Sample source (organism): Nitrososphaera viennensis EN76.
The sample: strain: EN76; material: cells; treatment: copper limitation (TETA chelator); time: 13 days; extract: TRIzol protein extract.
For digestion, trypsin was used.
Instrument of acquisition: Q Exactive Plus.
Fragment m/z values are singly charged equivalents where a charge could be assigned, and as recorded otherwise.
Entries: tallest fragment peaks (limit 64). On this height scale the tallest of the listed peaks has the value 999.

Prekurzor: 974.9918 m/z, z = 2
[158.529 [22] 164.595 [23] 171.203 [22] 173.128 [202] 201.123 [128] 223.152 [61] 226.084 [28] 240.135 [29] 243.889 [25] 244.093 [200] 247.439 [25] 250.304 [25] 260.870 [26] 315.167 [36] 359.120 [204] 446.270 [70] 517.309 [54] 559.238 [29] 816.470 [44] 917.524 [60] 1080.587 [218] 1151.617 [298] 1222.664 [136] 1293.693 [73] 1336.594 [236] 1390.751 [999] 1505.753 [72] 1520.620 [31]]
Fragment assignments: 446.270 = y4, 517.309 = y5 +A, 816.470 = y7 +WL, 917.524 = y8 +T, 1080.587 = y9 +Y, 1151.617 = y10 +A, 1222.664 = y11 +A, 1293.693 = y12 +A, 1390.751 = y13 +P, 1505.753 = y14 +D, 201.123 = b2 +TV, 315.167 = b3 +N, 559.238 = b5 +ED, 173.128 = a2, 240.135 = internal PAA, 244.093 = internal NE, 359.120 = internal NED
Possible identities:
  TVNEDPAAAYTWLAGLTR	near certain, 99%
PTMs: none; Elemental formula: C87H133N23O28; Calculated monoisotopic mass: 1947.9690 Da; Precursor error: +0.0 ppm; Bonds covered: 12 of 17; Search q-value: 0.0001; Source protein: Uncharacterized protein (NVIE_001280, A0A060HG18)